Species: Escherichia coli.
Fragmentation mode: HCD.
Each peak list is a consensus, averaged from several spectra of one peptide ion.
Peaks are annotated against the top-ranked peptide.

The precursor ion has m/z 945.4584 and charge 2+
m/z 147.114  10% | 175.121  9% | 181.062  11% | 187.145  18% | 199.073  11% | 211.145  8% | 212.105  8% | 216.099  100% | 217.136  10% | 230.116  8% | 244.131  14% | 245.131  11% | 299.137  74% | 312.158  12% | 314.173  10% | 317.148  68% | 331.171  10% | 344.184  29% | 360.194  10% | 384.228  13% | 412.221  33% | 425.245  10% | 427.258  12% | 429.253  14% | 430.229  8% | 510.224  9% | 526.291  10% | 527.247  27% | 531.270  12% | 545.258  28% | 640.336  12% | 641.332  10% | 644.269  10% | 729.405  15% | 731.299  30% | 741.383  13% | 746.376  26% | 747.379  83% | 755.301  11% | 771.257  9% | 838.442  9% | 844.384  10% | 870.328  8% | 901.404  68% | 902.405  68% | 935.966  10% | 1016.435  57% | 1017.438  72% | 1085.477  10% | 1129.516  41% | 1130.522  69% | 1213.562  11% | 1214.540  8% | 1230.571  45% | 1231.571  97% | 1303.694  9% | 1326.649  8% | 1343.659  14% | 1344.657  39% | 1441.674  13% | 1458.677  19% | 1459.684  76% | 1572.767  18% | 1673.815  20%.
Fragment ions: y1 +K 147.11, b2 +SQ 216.10, b3 +T 317.15, b4 +I 430.23, b5 +D 545.26, b2-NH3 199.07, b3-H2O 299.14, b4-H2O 412.22, b5-H2O 527.25, b6-H2O 640.34, b7-H2O 741.38, b6-H2O M+1 641.33
Matches:
#1 SQTIDLTLDGLSCGHCVK, 90%
Molecular formula: C78H132N22O28S2 | Matched intensity: 24% | Backbone bonds with an ion: 5 of 17 | Taxon: Escherichia coli